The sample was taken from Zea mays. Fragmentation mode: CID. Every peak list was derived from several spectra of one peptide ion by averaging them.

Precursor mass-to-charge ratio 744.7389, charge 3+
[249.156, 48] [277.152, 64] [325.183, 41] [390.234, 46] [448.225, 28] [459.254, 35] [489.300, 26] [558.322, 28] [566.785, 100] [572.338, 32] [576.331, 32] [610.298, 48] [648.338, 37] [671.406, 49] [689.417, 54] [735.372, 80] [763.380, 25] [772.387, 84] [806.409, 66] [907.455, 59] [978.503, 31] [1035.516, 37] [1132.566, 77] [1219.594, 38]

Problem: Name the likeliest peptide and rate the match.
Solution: YLIVSLPVQSPGATASSLWSR, 99%

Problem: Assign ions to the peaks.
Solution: 249.156 (a2); 277.152 (b2); 325.183 (int PVQ); 390.234 (b3); 448.225 (y3); 489.300 (b4); 558.322 (b5-18); 566.785 (y11^2); 576.331 (b5); 610.298 (y12^2); 648.338 (y5); 671.406 (b6-18); 689.417 (b6); 735.372 (y6); 763.380 (y15-18^2); 772.387 (y15^2); 806.409 (y7); 907.455 (y8); 978.503 (y9); 1035.516 (y10); 1132.566 (y11); 1219.594 (y12)

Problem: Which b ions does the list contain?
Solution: b2, b3, b4, b5 and b6.

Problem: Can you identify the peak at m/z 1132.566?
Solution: The signal at m/z 1132.566 corresponds to y11, namely the last 11 residues (PGATASSLWSR), charge 1+.

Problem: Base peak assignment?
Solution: m/z 566.785 represents y11^2, namely the last 11 residues (PGATASSLWSR), charge 2+.